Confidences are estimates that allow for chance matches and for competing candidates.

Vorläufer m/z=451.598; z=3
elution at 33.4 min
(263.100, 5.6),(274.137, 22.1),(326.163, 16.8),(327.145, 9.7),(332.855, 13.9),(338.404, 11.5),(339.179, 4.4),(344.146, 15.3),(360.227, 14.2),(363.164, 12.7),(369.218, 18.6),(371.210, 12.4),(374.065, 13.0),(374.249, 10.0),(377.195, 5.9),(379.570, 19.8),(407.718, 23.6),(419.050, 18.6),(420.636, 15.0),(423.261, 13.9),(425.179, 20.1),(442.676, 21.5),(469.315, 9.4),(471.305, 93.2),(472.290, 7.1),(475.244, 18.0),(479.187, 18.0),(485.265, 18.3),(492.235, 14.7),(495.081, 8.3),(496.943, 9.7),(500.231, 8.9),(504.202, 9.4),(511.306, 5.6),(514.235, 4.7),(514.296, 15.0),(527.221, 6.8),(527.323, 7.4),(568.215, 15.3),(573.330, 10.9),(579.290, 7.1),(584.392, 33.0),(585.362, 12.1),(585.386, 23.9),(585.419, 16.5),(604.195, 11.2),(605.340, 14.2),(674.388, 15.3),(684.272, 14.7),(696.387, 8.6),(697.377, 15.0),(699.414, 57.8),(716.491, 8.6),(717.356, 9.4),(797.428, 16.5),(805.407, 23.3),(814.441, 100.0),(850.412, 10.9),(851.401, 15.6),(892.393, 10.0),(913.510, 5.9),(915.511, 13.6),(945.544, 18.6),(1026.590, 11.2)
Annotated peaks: 374.249 (y3+), 471.305 (y4+), 584.392 (y5+), 699.414 (y6+), 814.441 (y7+), 407.718 (y7++), 913.510 (y8+), 1026.590 (y9+), 797.428 (y7-NH3+), 423.261 (b4-NH3+), 344.146 (internal DDL)
Best hit: LNVLVDDLPAKR
How sure: 99%
Mods: none
Molecular formula: C60H105N17O18
Intensity explained: 35%
Cleavages seen: 7 of 11
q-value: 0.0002

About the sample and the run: The biological source of the sample is Caulobacter vibrioides NA1000. The proteins underwent trypsin digestion. Acquisition was done on timsTOF Pro.